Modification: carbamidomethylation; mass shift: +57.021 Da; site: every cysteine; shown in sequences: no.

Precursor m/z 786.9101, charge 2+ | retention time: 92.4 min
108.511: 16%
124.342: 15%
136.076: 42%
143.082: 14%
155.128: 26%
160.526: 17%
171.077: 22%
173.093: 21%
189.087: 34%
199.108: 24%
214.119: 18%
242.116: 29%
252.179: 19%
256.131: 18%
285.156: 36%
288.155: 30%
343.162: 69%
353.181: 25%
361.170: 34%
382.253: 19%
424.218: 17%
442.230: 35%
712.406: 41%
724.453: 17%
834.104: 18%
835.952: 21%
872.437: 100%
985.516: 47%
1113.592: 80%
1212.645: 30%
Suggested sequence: STATVQICSGSVNLK[Label:13C(6)15N(2)] (99%)
Modifications: a heavy SILAC label on K15
Calculated monoisotopic mass: 1571.8069 Da
Error: -0.8 ppm
Intensity explained: 56%
Bonds covered: 7 of 14
Species: Homo sapiens
Labelled peaks: y1 (155.128) | b2-H2O (171.077) | int(TA) (173.093) | b2 (189.087) | int(VN) (214.119) | b3-H2O (242.116) | b4-H2O (343.162) | b4 (361.170) | y3 (382.253) | b5-H2O (442.230) | y7 (712.406) | y8 (872.437) | y9 (985.516) | y11 (1212.645)

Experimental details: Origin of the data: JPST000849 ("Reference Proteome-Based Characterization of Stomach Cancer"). organism=Homo sapiens. Conditions of this sample: strain: SNU-5; material: cells; health: stomach cancer; fraction: fraction 7. Proteins were proteolysed with trypsin. Instrument: Q Exactive; fragmentation: HCD.